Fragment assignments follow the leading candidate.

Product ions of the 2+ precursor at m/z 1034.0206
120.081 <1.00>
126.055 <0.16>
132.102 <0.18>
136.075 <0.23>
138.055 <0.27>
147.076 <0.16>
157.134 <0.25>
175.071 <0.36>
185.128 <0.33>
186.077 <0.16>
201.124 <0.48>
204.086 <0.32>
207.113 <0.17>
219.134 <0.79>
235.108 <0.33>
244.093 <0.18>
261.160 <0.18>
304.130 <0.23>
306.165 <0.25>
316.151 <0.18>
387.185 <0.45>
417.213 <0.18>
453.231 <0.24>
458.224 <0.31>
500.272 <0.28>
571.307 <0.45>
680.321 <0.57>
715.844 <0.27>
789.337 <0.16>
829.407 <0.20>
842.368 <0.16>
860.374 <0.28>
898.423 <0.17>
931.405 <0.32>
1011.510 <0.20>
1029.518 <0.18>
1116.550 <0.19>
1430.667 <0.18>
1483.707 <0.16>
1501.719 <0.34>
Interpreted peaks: 120.081 immonium F, 132.102 y_1, 147.076 internal SS-28, 157.134 a_2, 175.071 internal SS, 185.128 b_2, 201.124 y_2-18, 207.113 internal FS-28, 219.134 y_2, 235.108 internal FS, 244.093 internal NE, 261.160 internal IF, 306.165 y_3, 316.151 internal LSD, 387.185 b_4, 453.231 y_4, 500.272 b_5, 571.307 b_6, 829.407 b_10, 898.423 b_11-18, 1011.510 b_12-18, 1029.518 b_12, 1116.550 b_13, 1430.667 b_16, 1483.707 b_17-18, 1501.719 b_17
Peptide call: ALSDLAGGGSSLSNEAAIFSSL
Confidence in the match: secure, 99%
Competing matches: none
Modified residues: none
Theoretical neutral mass: 2066.0168 Da
Share of listed intensity explained: 68%
Cleavages seen: 13 of 21
Peptide ends: one end was not made by the enzyme

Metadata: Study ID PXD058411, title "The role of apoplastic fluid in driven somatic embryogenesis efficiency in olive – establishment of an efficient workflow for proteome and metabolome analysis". The biological source of the sample is Olea europaea subsp. europaea. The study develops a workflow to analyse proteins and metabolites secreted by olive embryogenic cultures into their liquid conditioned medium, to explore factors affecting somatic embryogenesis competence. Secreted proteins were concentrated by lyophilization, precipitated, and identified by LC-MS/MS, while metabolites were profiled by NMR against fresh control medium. Recorded for this sample: strain: cultivar Galega vulgar, embryogenic line; material: conditioned culture medium (secretome). The digesting enzyme was trypsin. The experiment used Orbitrap Exploris 240 as its mass spectrometer.